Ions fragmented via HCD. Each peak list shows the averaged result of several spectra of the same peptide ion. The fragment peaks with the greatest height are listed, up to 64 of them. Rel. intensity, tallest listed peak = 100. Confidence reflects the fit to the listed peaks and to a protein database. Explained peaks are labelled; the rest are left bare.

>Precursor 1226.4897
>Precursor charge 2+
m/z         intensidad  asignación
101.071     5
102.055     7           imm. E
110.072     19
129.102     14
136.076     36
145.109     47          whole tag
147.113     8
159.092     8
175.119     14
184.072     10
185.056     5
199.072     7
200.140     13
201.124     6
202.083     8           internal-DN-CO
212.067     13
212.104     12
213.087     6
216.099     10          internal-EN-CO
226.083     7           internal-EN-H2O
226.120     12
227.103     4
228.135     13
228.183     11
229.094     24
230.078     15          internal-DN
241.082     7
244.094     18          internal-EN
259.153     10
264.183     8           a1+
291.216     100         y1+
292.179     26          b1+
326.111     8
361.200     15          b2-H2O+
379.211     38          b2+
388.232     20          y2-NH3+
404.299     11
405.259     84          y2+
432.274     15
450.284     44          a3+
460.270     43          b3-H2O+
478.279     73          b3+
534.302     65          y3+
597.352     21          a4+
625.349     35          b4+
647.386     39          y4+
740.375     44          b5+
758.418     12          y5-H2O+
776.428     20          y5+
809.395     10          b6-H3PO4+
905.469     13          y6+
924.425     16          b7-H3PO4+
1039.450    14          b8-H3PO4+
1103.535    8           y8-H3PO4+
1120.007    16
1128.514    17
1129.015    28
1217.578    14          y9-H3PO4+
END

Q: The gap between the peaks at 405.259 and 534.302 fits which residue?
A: A gap of 129.043 fits glutamate (E), residue mass 129.043.

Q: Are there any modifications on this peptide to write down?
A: Yes. Mods: an iTRAQ 4-plex tag on the N-terminus, phosphorylation on S6, phosphorylation on S10 and an iTRAQ 4-plex tag on K17.

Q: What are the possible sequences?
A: [iTRAQ4plex]-FSVFDS[Phospho]DDNS[Phospho]EEEIENK[iTRAQ4plex]
Confidence in the match: 0.99

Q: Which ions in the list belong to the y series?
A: y1, y2, y3, y4, y5 and y6.